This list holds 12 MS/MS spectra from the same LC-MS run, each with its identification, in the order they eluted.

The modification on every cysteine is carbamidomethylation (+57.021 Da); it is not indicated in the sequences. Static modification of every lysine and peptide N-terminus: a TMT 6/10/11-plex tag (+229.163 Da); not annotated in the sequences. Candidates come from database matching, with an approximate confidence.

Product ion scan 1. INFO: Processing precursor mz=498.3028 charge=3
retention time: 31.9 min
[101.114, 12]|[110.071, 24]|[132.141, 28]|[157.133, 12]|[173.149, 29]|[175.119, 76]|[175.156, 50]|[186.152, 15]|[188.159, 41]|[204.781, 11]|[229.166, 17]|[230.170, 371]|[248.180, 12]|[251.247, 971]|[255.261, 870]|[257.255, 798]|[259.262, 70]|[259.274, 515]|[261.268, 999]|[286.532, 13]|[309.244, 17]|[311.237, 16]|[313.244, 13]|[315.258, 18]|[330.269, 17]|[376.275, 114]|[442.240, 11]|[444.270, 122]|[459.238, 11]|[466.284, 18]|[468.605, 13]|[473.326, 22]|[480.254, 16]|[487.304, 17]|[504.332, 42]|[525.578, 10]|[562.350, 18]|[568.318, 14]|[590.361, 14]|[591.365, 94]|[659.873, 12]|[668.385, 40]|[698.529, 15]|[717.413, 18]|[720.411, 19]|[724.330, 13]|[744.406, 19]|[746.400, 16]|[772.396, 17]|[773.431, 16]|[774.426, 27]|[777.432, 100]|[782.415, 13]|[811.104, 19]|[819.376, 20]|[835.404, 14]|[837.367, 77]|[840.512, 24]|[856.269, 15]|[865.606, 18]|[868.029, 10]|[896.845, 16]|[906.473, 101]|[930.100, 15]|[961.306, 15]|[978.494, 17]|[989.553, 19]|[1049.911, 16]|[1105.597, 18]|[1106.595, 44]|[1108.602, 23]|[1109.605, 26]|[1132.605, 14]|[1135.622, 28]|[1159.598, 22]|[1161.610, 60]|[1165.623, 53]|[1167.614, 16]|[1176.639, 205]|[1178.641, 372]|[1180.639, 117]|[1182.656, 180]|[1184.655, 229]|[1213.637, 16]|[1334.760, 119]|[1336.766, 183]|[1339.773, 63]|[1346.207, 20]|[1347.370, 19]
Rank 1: KEGESQK 90%
Explained peaks:
- whole tag, 230.170
- y1, 376.275
- y2-NH3, 487.304
- y2, 504.332
- y3, 591.365
- y4, 720.411
- y5, 777.432
- y6, 906.473
- b5, 989.553

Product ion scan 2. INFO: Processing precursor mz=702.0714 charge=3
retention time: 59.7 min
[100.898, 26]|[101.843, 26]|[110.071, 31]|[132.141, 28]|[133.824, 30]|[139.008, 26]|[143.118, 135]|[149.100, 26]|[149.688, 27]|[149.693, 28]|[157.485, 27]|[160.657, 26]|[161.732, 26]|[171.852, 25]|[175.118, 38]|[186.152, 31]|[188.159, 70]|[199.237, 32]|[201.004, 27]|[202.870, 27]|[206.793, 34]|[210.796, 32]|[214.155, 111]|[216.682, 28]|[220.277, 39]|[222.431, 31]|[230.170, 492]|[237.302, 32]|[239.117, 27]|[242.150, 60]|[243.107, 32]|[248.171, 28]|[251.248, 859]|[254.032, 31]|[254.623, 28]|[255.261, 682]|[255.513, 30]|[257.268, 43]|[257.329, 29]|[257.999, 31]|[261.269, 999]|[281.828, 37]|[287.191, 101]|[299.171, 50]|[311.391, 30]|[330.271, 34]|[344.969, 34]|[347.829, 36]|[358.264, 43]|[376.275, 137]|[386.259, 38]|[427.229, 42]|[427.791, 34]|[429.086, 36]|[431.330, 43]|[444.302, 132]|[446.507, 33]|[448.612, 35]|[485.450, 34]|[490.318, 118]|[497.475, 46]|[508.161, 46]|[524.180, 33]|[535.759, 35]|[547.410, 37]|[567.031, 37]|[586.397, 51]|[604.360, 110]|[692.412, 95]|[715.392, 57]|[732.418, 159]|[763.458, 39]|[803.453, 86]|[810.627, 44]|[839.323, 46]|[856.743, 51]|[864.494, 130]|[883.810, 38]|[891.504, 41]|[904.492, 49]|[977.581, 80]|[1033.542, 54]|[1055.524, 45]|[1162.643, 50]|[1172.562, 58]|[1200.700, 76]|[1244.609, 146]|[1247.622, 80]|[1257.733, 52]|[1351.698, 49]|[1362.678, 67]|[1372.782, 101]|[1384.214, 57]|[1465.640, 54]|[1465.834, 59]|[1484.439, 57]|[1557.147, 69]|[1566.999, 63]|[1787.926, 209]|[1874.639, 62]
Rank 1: GVKGEAAETAQNNK 90%
Explained peaks:
- whole tag, 230.170
- b1, 287.191
- a2, 358.264
- y1, 376.275
- b2, 386.259
- y2, 490.318
- y3, 604.360
- y4-NH3, 715.392
- y4, 732.418
- y5, 803.453
- y7, 1033.542
- b8, 1200.700
- b10, 1372.782

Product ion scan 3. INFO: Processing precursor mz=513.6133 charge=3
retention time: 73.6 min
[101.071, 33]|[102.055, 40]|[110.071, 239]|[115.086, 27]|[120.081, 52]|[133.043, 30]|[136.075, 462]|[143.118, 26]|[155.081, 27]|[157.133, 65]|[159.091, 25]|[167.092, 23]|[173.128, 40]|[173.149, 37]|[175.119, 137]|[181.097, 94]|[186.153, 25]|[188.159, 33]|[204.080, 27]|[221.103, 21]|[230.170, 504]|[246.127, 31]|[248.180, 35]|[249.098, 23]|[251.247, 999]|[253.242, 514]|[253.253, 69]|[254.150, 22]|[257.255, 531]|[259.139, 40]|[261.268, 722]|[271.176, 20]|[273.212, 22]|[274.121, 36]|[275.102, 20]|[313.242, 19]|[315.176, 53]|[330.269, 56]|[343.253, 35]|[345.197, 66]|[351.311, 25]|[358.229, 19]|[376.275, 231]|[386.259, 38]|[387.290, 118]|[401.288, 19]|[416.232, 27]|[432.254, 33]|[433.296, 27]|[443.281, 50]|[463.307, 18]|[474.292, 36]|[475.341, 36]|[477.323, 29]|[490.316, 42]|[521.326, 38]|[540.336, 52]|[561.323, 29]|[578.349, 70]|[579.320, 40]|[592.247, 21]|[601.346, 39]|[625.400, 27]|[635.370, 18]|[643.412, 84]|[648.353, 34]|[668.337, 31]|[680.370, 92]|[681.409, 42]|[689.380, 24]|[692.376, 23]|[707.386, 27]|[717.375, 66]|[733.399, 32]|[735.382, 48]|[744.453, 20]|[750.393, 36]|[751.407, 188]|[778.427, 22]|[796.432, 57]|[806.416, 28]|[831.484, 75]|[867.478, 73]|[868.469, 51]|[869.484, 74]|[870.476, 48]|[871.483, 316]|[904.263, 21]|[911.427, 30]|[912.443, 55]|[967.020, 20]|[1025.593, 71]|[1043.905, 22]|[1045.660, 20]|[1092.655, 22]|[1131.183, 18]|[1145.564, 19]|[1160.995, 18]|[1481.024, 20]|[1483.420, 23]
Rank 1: IMSSSADQNK 90%
Explained peaks:
- Q immonium, 101.071
- whole tag, 230.170
- b1, 343.253
- y1, 376.275
- b2, 474.292
- y2, 490.316
- b3, 561.323
- y3-NH3, 601.346
- b4, 648.353
- a5, 707.386
- b5-H2O, 717.375
- y4, 733.399
- b5, 735.382
- a6, 778.427
- b6, 806.416

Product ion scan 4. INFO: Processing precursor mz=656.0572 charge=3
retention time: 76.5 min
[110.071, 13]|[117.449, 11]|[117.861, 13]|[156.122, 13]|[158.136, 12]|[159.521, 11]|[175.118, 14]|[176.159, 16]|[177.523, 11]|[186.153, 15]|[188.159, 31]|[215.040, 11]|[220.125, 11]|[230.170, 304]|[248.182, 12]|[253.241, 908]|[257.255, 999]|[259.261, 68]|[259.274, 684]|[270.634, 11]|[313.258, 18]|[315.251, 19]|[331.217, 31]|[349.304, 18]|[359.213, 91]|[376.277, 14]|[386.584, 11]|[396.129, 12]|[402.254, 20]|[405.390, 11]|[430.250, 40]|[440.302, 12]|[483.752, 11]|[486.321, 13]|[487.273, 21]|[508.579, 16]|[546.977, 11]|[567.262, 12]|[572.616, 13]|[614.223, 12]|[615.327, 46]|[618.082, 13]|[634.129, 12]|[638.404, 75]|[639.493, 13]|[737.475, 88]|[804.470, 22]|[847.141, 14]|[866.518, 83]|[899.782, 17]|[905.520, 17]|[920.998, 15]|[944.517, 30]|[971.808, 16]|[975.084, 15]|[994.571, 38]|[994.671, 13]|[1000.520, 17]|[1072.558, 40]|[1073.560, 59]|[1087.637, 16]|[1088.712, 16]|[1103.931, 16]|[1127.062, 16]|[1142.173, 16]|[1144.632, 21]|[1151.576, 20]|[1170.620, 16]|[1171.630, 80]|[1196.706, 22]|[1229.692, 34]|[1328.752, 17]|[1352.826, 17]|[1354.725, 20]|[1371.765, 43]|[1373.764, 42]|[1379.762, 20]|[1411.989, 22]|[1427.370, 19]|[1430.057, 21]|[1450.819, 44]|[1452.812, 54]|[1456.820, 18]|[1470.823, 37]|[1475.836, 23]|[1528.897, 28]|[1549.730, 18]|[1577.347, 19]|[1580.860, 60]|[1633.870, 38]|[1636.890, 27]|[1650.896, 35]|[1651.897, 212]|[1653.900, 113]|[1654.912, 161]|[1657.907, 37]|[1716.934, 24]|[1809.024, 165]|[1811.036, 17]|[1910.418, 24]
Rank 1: EAGQKQEVKVY 90%
Explained peaks:
- whole tag, 230.170
- a1, 331.217
- b1, 359.213
- a2, 402.254
- b2, 430.250
- b3, 487.273
- b4, 615.327
- y3, 638.404
- y4, 737.475
- y10++, 804.470
- y5, 866.518
- y6, 994.571
- b7, 1229.692
- b8, 1328.752

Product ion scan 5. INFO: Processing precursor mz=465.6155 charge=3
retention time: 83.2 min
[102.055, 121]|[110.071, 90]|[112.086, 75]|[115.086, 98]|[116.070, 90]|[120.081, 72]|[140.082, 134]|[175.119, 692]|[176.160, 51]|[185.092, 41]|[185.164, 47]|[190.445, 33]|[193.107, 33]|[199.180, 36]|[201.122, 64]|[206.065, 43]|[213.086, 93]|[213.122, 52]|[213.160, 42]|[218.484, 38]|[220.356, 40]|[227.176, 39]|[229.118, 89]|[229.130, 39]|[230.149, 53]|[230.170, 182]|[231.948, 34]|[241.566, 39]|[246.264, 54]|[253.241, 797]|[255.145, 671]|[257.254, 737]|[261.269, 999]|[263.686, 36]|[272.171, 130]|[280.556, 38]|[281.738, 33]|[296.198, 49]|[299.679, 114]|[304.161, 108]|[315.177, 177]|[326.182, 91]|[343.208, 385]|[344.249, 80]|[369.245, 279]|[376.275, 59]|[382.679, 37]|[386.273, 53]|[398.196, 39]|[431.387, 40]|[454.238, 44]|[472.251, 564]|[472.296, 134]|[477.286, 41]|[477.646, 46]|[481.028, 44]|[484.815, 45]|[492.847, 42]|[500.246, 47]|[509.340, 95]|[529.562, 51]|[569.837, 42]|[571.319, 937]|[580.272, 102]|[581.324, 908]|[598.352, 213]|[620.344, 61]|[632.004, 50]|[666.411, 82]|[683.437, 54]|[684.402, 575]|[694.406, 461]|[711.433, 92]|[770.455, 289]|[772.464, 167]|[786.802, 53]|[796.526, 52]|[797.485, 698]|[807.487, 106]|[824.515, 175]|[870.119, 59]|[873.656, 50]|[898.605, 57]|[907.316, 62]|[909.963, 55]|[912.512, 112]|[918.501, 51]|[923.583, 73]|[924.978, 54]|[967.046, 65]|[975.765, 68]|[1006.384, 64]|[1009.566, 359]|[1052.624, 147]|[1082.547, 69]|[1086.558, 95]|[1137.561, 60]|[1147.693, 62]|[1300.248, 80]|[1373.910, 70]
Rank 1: RPDILVEAPR 99%
Explained peaks:
- E immonium, 102.055
- R-NH3 immonium, 112.086
- y1, 175.119
- int PD-CO, 185.092
- int LV-CO, 185.164
- int IL-CO, 199.180
- int DI-CO, 201.122
- int PD, 213.086
- int LV, 213.160
- int IL, 227.176
- int DI, 229.118
- whole tag, 230.170
- y2-NH3, 255.145
- y2, 272.171
- b3++, 299.679
- y3-NH3, 326.182
- y3, 343.208
- b1, 386.273
- y4-H2O, 454.238
- y4, 472.251
- y5, 571.319
- b3-NH3, 581.324
- b3, 598.352
- a4, 683.437
- y6, 684.402
- b4-NH3, 694.406
- b4, 711.433
- a5, 796.526
- y7, 797.485
- b5-NH3, 807.487
- b5, 824.515
- y8, 912.512
- b6, 923.583
- y9, 1009.566
- b7, 1052.624

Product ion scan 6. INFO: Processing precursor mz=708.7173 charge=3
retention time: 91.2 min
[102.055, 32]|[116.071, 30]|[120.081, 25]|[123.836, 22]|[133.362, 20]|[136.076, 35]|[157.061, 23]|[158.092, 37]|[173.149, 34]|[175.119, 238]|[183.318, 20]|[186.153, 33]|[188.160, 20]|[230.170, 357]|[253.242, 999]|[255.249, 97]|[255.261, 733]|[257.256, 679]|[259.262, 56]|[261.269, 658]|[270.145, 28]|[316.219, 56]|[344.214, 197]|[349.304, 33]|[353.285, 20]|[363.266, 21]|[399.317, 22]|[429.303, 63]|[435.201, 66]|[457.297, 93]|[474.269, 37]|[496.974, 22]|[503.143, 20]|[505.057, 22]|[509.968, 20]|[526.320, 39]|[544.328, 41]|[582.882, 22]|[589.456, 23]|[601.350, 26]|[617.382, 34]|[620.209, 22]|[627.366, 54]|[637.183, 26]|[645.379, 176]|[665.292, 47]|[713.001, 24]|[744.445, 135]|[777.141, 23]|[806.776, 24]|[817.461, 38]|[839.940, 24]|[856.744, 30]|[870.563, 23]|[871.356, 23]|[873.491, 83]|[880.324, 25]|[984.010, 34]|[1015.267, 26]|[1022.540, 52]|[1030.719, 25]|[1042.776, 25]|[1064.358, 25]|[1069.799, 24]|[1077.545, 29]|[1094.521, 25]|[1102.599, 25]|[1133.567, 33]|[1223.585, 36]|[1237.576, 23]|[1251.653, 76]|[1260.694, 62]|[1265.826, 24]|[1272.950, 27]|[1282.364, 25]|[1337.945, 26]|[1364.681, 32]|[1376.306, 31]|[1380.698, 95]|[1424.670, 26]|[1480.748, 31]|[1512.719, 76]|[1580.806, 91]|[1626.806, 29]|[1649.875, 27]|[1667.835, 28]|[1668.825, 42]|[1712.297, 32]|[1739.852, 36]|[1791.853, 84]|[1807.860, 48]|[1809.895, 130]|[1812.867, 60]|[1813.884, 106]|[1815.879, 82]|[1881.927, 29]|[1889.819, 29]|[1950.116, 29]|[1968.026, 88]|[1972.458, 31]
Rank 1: NLSTVETQKTEMER 99%
Explained peaks:
- E immonium, 102.055
- y1-NH3, 158.092
- y1, 175.119
- whole tag, 230.170
- a1, 316.219
- b1, 344.214
- a2, 429.303
- y3, 435.201
- b2, 457.297
- b3-H2O, 526.320
- b3, 544.328
- a4, 617.382
- b4-H2O, 627.366
- b4, 645.379
- y5, 665.292
- b5, 744.445
- b6, 873.491
- y6, 1022.540
- b8, 1102.599
- y7-NH3, 1133.567
- y8, 1251.653
- y9, 1380.698
- y11, 1580.806
- y12, 1667.835
- y12 isotope, 1668.825

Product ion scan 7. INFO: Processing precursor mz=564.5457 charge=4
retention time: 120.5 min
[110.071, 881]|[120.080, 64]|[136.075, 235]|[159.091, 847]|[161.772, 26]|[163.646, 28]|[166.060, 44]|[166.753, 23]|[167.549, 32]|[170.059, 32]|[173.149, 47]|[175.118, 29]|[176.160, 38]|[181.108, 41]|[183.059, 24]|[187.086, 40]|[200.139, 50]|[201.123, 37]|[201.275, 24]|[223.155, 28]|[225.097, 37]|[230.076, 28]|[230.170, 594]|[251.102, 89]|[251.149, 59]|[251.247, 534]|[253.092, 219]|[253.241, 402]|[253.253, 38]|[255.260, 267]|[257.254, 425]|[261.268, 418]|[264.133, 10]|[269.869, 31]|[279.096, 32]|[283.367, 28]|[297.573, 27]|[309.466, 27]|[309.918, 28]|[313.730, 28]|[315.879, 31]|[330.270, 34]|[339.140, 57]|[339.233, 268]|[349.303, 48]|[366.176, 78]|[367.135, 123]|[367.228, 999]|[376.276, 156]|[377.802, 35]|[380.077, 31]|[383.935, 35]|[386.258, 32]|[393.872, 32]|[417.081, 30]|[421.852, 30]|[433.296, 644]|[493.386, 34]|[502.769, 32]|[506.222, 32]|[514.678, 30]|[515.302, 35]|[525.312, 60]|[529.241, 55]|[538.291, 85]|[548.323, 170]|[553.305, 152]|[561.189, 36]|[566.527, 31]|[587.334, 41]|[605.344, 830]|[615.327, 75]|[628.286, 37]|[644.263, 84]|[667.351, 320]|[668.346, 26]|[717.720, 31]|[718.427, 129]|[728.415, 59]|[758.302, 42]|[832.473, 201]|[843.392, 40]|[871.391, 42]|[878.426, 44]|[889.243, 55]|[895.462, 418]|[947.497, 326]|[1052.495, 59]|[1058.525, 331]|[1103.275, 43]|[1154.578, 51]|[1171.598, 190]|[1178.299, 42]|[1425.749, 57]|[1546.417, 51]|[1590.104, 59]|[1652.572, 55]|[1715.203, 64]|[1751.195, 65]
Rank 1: HWNIDYLHDNIGDGK 99%
Explained peaks:
- H immonium, 110.071
- Y immonium, 136.075
- W immonium, 159.091
- int LH-CO, 223.155
- int HD-CO, 225.097
- int DN, 230.076
- whole tag, 230.170
- int DY-CO, 251.102
- int LH, 251.149
- int HD, 253.092
- int DY, 279.096
- a1, 339.233
- int LHD, 366.176
- int HDN, 367.135
- b1, 367.228
- y1, 376.276
- y2, 433.296
- int NIDY, 506.222
- a2, 525.312
- int WNID, 529.241
- y3, 548.323
- b2, 553.305
- y4-H2O, 587.334
- y4, 605.344
- b3, 667.351
- y5, 718.427
- y6, 832.473
- b5-NH3, 878.426
- b5, 895.462
- y7, 947.497
- b6, 1058.525
- b7-NH3, 1154.578
- b7, 1171.598

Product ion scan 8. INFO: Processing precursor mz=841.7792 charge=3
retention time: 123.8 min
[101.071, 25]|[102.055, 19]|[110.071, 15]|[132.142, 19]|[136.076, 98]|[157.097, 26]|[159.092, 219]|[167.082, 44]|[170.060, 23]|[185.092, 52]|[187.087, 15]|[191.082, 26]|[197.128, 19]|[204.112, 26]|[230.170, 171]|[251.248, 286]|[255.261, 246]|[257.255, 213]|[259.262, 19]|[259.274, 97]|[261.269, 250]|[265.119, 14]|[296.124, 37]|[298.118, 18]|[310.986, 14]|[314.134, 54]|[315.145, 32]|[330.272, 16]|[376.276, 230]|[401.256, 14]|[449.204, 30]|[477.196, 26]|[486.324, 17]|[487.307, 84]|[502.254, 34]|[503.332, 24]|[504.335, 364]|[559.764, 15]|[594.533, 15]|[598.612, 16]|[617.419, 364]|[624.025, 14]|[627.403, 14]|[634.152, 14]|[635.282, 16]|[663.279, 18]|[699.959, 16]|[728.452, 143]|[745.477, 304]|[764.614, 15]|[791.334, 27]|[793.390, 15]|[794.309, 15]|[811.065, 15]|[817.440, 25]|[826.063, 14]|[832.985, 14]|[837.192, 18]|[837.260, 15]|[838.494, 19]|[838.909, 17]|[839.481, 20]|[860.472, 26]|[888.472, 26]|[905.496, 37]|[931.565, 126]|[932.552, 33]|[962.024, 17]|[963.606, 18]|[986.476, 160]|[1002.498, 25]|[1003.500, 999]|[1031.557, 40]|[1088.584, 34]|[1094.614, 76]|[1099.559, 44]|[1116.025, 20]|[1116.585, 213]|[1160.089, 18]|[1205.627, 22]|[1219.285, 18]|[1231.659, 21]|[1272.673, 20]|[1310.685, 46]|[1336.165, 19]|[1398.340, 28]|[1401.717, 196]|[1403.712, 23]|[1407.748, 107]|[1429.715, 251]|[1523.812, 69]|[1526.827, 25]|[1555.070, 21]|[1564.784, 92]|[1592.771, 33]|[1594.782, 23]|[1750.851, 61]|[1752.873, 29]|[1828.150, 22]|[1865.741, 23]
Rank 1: RSETNADLPSEYWQIQK 99%
Explained peaks:
- Q immonium, 101.071
- E immonium, 102.055
- Y immonium, 136.076
- int PS-CO, 157.097
- W immonium, 159.092
- int PS-H2O, 167.082
- int PS, 185.092
- whole tag, 230.170
- int PSE-H2O, 296.124
- int PSE, 314.134
- int WQ, 315.145
- y1, 376.276
- int PSEY, 477.196
- y2-H2O, 486.324
- y2-NH3, 487.307
- b7++, 502.254
- y2, 504.335
- y3, 617.419
- int PSEYW, 663.279
- y4-NH3, 728.452
- y4, 745.477
- int PSEYWQ, 791.334
- b5, 817.440
- b6, 888.472
- y5, 931.565
- b7-NH3, 986.476
- b7, 1003.500
- a8, 1088.584
- y6, 1094.614
- b8-NH3, 1099.559
- b8, 1116.585
- y8, 1310.685
- a11, 1401.717
- y9, 1407.748
- b11, 1429.715
- a12, 1564.784
- b12, 1592.771

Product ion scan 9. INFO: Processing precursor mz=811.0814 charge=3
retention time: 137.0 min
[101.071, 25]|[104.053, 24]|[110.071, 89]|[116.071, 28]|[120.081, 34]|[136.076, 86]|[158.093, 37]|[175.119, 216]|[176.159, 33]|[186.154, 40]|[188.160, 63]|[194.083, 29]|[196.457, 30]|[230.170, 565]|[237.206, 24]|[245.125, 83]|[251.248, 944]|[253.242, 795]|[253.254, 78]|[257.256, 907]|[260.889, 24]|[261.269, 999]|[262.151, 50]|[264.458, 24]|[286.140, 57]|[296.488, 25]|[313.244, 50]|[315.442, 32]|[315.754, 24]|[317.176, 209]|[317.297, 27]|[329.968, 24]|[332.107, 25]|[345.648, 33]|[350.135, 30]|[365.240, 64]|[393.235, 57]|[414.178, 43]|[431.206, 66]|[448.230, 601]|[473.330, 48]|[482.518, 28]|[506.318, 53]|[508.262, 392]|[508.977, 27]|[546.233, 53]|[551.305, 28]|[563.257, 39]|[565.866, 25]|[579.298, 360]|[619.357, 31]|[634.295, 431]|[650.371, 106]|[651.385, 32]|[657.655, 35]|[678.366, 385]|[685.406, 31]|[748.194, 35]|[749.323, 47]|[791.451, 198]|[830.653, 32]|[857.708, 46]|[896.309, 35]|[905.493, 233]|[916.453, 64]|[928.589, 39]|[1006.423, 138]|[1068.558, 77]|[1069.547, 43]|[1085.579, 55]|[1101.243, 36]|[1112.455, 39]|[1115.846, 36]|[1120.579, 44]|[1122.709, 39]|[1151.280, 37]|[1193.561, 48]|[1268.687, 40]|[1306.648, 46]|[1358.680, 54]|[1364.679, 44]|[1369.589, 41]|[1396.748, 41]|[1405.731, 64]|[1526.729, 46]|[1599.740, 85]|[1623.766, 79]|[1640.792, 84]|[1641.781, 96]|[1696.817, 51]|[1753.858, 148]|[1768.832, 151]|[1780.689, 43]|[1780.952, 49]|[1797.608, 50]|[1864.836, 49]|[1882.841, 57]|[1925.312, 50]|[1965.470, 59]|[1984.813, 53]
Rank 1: YDAVLNYKQEDADWSR 99%
Explained peaks:
- Q immonium, 101.071
- Y immonium, 136.076
- y1-NH3, 158.093
- y1, 175.119
- whole tag, 230.170
- y2-NH3, 245.125
- y2, 262.151
- int DAV, 286.140
- a1, 365.240
- b1, 393.235
- y3-NH3, 431.206
- y3, 448.230
- b2, 508.262
- y4-NH3, 546.233
- a3, 551.305
- y4, 563.257
- b3, 579.298
- y5, 634.295
- a4, 650.371
- b4, 678.366
- y6, 749.323
- b5, 791.451
- b6, 905.493
- y8, 1006.423
- b7, 1068.558
- y11-NH3, 1623.766
- y11, 1640.792
- y11 isotope, 1641.781
- y12, 1753.858

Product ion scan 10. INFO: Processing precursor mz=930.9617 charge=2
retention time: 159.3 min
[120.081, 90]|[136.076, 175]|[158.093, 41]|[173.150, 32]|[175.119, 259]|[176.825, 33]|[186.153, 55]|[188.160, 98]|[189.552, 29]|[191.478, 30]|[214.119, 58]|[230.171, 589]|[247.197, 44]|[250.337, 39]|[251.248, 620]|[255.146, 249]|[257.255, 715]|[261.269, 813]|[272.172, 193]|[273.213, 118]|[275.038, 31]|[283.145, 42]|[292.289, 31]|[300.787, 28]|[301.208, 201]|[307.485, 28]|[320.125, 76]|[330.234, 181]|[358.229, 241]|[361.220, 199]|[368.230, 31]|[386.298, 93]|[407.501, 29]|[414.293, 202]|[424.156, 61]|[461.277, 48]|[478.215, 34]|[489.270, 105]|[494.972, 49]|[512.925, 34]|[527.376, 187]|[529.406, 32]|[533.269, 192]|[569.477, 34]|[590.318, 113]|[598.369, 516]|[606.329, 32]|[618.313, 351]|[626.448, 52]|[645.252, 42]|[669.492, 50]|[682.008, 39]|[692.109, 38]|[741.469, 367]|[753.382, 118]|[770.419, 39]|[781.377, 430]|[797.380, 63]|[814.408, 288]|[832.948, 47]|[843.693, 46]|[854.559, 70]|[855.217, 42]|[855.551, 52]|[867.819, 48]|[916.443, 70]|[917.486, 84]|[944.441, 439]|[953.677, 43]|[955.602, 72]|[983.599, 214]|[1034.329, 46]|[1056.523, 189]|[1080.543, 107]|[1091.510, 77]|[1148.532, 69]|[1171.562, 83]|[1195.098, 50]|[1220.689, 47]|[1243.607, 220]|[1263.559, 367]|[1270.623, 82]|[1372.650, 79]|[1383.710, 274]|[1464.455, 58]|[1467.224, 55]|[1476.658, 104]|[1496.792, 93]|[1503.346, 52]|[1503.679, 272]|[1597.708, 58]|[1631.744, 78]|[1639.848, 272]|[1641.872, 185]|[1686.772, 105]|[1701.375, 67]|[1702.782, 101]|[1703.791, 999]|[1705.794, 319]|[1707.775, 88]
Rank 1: QMEYYFGDVNLPR 99%
Explained peaks:
- F immonium, 120.081
- Y immonium, 136.076
- y1-NH3, 158.093
- y1, 175.119
- whole tag, 230.171
- y2-NH3, 255.146
- y2, 272.172
- int FGD, 320.125
- a1, 330.234
- b1, 358.229
- y3-NH3, 368.230
- int MEY, 424.156
- a2, 461.277
- b2, 489.270
- a3, 590.318
- y5, 598.369
- b3, 618.313
- a4, 753.382
- y7, 770.419
- b4, 781.377
- a5, 916.443
- y8, 917.486
- b5, 944.441
- y9, 1080.543
- b6, 1091.510
- b7, 1148.532
- y10, 1243.607
- b8, 1263.559
- y11, 1372.650
- b10, 1476.658

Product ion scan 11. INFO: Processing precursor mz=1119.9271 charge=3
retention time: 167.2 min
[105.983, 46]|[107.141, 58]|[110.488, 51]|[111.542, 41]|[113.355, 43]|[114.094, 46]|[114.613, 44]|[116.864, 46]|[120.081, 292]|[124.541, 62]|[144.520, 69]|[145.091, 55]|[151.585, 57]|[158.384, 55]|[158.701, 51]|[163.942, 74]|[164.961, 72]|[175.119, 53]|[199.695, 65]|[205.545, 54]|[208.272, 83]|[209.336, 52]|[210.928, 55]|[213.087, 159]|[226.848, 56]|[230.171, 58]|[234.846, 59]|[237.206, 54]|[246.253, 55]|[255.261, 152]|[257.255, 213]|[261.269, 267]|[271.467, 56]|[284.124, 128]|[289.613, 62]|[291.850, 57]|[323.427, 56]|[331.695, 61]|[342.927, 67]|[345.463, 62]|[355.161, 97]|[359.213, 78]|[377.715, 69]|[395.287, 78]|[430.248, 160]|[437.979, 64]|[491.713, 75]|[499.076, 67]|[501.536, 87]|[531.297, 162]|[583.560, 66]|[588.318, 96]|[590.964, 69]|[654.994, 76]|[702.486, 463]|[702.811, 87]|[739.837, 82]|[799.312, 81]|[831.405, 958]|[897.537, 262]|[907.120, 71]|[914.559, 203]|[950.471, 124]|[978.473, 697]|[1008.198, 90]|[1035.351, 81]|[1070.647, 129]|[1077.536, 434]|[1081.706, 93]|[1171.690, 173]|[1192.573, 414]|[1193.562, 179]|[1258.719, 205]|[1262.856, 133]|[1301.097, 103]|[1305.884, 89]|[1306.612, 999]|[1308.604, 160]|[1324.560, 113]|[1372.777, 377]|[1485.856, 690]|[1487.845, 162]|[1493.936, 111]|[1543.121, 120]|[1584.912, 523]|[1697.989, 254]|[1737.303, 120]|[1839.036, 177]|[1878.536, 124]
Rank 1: EATGQDFVDNPDAALVINSTGVPDIGKR 99%
Explained peaks:
- F immonium, 120.081
- y1, 175.119
- int PD, 213.087
- whole tag, 230.171
- int PDA, 284.124
- int PDAA, 355.161
- b1, 359.213
- b2, 430.248
- b3, 531.297
- b4, 588.318
- y4, 702.486
- b6, 831.405
- y6-NH3, 897.537
- y6, 914.559
- a7, 950.471
- b7, 978.473
- y8, 1070.647
- b8, 1077.536
- y9, 1171.690
- b9, 1192.573
- y10, 1258.719
- b10, 1306.612
- y11, 1372.777
- y12, 1485.856
- y13, 1584.912
- y14, 1697.989

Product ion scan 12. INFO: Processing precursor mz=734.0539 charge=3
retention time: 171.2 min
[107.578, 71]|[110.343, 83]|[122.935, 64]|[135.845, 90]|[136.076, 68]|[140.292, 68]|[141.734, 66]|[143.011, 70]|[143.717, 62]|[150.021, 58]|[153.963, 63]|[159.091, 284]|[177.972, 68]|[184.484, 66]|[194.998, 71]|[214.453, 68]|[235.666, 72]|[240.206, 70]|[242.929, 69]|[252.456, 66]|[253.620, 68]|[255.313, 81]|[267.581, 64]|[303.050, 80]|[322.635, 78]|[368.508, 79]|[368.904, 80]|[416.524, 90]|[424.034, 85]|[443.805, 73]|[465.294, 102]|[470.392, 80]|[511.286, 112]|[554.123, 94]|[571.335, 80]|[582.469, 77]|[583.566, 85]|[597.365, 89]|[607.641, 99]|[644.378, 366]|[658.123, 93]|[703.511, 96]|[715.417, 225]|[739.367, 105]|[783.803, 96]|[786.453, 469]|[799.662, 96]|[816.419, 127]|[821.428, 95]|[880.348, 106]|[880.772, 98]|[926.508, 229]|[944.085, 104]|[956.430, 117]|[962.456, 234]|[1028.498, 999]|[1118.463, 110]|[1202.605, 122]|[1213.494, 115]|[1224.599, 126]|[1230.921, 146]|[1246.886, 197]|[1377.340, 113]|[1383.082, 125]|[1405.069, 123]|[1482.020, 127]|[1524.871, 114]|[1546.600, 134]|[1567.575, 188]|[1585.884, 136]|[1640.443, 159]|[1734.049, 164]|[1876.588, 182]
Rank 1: TIAEAAWTVPDINVEEGR 90%
Explained peaks:
- W immonium, 159.091
- b4, 644.378
- b5, 715.417
- b6, 786.453
- y7, 816.419
- y9, 1028.498

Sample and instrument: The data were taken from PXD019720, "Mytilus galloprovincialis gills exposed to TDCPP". Origin (species): Mytilus galloprovincialis. Sample details: run type: fraction series; material: gills; mixed conditions: control, solvent control (acetone) and TDCPP 10 µg/L at 7 and 28 days; extract: high pH reversed-phase peptide fraction; fraction: fraction 4. The enzyme used for digestion was trypsin. MS instrument: LTQ Orbitrap Elite.